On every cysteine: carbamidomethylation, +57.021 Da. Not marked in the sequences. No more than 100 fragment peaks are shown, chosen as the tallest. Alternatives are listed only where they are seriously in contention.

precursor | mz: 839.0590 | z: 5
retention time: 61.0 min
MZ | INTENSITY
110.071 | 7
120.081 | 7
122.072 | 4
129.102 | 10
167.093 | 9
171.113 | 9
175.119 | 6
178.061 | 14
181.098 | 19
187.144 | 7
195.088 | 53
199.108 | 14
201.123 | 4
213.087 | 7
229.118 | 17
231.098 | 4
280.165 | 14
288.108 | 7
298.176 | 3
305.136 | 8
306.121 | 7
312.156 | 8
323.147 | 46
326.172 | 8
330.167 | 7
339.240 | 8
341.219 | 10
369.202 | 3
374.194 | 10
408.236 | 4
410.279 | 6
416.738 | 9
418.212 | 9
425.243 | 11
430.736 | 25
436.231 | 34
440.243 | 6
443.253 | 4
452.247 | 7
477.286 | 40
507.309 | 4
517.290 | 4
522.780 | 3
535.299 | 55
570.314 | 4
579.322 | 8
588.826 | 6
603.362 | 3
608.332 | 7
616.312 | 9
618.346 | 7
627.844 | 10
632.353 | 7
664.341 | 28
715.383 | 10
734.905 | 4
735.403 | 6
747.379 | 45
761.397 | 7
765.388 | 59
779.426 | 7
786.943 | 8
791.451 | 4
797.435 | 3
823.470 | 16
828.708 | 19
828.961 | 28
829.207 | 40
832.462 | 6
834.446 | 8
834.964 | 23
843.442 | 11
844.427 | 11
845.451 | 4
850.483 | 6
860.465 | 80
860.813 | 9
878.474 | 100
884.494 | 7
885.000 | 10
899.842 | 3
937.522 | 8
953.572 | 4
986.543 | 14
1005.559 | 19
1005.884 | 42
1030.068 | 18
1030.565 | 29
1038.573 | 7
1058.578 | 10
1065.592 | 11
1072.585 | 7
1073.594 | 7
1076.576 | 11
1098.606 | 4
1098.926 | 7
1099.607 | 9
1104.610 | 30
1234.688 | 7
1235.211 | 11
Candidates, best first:
* GHQLVETLPTVGFNVEPLKAPGHVSLTLWDVGGQAPLRAS: good, 90%
Modified residues: none
Chemical formula: C190H300N52O55
Theoretical neutral mass: 4190.2277 Da
Explained intensity: 53%
Taxon: Homo sapiens
Precursor neutral mass: 4190.259 Da
Ion assignments:
110.071	Imm-H
120.081	Imm-F
167.093	a2
171.113	int(PT-28)
181.098	int(PT-18)
195.088	b2
199.108	int(PT)
201.123	int(TV)
213.087	int(ET-18)
229.118	int(VE)
231.098	int(ET)
280.165	int(PTV-18)
298.176	int(PTV)
305.136	b3-18
306.121	b3-17
312.156	int(VET-18)
323.147	b3
326.172	int(VEP)
330.167	int(VET)
339.240	int(PLK)
341.219	int(QLV)
374.194	b7-18(2+)
408.236	a4
410.279	int(PLKA)
418.212	int(VGFN)
430.736	b8-18(2+)
436.231	b4
443.253	int(LVET)
517.290	b5-18
535.299	b5
579.322	b11-18(2+)
616.312	int(PTVGFN)
664.341	b6
765.388	b7
850.483	a8
860.465	b8-18
878.474	b8
937.522	y10-18
1030.565	b19(2+)
1076.576	b10

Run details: The biological material was derived from Homo sapiens. Peptides were fragmented with HCD.